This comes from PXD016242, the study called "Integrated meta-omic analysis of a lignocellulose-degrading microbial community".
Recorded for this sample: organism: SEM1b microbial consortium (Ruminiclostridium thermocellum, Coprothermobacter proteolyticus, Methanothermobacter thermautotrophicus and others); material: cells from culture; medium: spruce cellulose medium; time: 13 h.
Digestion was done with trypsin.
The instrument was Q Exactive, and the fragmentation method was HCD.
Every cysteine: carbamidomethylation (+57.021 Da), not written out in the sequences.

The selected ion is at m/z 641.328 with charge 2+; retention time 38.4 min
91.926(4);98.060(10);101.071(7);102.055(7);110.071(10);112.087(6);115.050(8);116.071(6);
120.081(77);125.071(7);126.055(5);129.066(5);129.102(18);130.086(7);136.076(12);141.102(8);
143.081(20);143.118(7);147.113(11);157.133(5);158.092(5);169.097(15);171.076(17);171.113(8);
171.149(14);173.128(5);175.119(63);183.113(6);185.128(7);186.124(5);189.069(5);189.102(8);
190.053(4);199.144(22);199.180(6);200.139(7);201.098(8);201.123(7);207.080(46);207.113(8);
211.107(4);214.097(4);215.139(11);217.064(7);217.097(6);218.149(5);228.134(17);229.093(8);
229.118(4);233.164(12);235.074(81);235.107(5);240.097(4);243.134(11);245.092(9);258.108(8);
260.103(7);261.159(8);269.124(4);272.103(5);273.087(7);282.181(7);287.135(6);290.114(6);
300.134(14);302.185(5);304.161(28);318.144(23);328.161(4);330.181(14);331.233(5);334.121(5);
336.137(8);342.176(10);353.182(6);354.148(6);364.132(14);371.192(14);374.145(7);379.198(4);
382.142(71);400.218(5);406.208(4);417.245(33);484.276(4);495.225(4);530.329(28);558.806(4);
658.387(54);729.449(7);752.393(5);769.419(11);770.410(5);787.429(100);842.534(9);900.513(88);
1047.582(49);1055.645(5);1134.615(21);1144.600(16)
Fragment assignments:
ion	m/z
y(6)	787.429
y(7)	900.513
b(2)	235.074
imm. F	120.081
b(3)	382.142
y(1)	175.119
y(5)	658.387
y(8)	1047.582
a(2)	207.080
y(3)	417.245
y(2)	304.161
y(4)	530.329
b(3)-CH4SO	318.144
y(9)	1134.615
b(2)-CH4SO	171.076
b(3)-H2O	364.132
internal LEQ	371.192
internal FL-CO	233.164
internal LE	243.134
y(6)-H2O	769.419
internal LE-CO	215.139
internal SF-CO	207.113
internal EQ	258.108
internal FL	261.159
imm. Q	101.071
imm. E	102.055
b(2)-H2O	217.064
y(2)-NH3	287.135
a(3)	354.148
imm. R-NH3	112.087
internal LEQ-H2O	353.182
internal SF-H2O	217.097
y(3)-NH3	400.218
internal SF	235.107
y(6)-NH3	770.410
y(1)-NH3	158.092
internal LEQI	484.276
y(9)-H2O^2	558.806
internal EQ-H2O	240.097
b(4)	495.225
Putative peptide: M(ox)SFLEQIIER
Chance of being right: 99%
Modified residues: oxidation on M1; Chemical formula: C56H92N14O18S; Theoretical neutral mass: 1280.6435 Da; Intensity explained: 67%; Cleavages seen: 9 of 9; Source protein: Phosphate acetyltransferase (pta, O52593); Position in protein: 1-10; Taxon: Acetivibrio thermocellus